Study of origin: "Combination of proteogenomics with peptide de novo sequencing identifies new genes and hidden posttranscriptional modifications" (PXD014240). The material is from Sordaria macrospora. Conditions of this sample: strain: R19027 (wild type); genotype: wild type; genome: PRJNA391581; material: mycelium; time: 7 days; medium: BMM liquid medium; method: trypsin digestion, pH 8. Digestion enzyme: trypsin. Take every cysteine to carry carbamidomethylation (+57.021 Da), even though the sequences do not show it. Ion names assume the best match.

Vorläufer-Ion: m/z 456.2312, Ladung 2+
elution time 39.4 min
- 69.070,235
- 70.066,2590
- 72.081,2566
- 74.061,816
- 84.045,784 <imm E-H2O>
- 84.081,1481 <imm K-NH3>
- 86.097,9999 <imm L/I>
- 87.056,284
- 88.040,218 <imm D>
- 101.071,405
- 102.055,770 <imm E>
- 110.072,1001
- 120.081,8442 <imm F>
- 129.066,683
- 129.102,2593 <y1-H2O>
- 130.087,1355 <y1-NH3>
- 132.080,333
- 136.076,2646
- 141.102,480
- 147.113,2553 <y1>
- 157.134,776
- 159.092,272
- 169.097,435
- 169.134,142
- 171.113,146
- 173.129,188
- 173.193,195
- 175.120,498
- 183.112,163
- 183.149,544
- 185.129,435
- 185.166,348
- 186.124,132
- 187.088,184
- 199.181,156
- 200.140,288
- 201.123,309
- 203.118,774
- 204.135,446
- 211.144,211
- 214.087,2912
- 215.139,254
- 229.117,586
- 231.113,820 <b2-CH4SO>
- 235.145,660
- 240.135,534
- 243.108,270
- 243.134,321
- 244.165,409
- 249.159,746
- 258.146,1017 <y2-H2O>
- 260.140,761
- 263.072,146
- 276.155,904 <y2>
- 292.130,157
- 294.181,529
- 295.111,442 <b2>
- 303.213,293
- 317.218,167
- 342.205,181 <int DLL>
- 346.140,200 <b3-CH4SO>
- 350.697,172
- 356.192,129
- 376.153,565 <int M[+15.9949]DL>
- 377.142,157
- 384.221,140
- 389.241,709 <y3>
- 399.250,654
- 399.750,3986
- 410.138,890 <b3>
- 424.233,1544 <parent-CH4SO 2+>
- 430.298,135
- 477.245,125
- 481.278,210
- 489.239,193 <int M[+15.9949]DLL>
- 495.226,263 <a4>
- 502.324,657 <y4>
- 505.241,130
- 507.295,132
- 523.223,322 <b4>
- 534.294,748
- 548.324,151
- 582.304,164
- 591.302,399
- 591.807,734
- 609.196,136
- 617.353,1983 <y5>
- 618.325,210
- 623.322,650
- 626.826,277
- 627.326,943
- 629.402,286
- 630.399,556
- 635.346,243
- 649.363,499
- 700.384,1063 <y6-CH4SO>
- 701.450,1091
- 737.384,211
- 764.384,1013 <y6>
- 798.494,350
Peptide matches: {"FM[+15.9949]DLLEK": 0.99}
Modified residues: oxidation on M2
Chemical formula: C41H66N8O13S
Calculated mass: 910.4470 Da
Error: +0.9 ppm
Explained intensity: 50%
Bonds covered: 6 of 6
From protein: Galactokinase (SMACR_03772, A0A8S8ZGU7)
Species: Sordaria macrospora
Order taken from the database: none